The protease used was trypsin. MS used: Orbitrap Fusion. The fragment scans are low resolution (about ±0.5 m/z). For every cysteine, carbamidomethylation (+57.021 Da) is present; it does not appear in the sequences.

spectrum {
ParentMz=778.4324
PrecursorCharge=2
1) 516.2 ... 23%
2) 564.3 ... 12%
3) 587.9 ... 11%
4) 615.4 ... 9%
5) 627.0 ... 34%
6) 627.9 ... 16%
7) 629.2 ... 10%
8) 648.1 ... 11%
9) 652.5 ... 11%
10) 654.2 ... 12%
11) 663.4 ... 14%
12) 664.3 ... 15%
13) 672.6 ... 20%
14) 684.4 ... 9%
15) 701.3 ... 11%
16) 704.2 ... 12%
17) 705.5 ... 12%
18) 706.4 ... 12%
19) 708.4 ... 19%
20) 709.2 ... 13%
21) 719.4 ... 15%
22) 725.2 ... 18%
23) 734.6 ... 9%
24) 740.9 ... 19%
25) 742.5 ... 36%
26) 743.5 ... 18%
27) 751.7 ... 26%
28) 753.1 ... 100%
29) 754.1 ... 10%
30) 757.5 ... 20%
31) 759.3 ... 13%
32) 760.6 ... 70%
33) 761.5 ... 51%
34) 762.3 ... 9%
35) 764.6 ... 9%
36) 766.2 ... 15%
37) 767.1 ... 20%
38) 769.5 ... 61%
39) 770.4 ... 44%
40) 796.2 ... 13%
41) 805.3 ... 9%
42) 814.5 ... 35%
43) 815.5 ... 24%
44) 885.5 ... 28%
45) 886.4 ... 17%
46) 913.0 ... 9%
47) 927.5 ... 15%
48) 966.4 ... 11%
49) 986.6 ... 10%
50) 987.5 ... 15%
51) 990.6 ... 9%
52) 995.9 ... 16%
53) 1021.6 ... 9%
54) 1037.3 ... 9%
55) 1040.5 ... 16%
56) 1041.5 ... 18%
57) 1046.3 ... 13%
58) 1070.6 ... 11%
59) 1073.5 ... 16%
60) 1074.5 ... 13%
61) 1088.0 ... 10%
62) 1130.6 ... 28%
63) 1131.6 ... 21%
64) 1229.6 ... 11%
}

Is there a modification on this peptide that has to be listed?
No modifications to list.

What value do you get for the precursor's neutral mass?
1554.850 Da, the result of (m/z minus 1.00728) times 2.

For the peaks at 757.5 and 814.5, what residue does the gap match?
The gap equals 57.0 and corresponds to glycine (G), which has a residue mass of 57.0.

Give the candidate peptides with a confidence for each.
IVNVGSTAGQLNNLR [secure]

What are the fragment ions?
[(516.2, "y4"), (629.2, "y5"), (672.6, "y13(2+)"), (742.5, "b8"), (743.5, "b8 13C"), (757.5, "y6"), (769.5, "precursor-H2O(2+)"), (814.5, "y7"), (885.5, "y8"), (886.4, "y8 13C"), (927.5, "b10"), (986.6, "y9"), (1040.5, "b11"), (1073.5, "y10"), (1074.5, "y10 13C"), (1130.6, "y11"), (1131.6, "y11 13C"), (1229.6, "y12")]

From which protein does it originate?
(+)-neomenthol dehydrogenase (KP509_24G009700, A0A8T2RV42), residues 169 to 183.

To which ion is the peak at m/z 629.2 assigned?
m/z 629.2 is assigned as y5, that is, the last 5 residues (LNNLR), charge 1+.

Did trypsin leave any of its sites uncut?
No.